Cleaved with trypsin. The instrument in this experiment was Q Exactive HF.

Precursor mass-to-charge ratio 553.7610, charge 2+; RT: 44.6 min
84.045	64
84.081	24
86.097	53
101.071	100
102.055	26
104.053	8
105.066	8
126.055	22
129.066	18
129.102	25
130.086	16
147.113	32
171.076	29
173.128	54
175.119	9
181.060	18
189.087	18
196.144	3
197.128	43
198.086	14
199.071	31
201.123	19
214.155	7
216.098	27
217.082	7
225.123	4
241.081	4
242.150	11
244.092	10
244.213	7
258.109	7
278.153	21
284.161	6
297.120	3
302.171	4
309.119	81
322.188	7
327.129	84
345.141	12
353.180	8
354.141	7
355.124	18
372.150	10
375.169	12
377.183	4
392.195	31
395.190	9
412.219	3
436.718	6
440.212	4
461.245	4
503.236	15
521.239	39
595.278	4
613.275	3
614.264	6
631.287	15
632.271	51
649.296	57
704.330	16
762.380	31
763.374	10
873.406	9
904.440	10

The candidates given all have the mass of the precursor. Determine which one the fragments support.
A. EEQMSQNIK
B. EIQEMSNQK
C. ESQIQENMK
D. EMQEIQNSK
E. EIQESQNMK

C. The matched b and y ions number 1 for A, 2 for B, 8 for C, 2 for D and 3 for E.

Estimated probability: 99%
Peak assignments:
84.045  imm(E-H2O)
84.081  imm(K-NH3)
86.097  imm(L/I)
101.071  imm(Q)
102.055  a1
104.053  imm(M)
129.102  y1-H2O
130.086  y1-NH3
147.113  y1
189.087  a2
198.086  internal SQ-H2O
199.071  b2-H2O
214.155  internal QI-CO
216.098  internal SQ
217.082  b2
242.150  internal QI
244.092  internal EN
258.109  internal QE
278.153  y2
327.129  b3-H2O
345.141  b3
354.141  internal QEN-H2O
372.150  internal QEN
375.169  y3-NH3
392.195  y3
436.718  y7-H2O^2
440.212  b4-H2O
521.239  y4
631.287  y5-H2O
632.271  y5-NH3
649.296  y5
762.380  y6
873.406  y7-NH3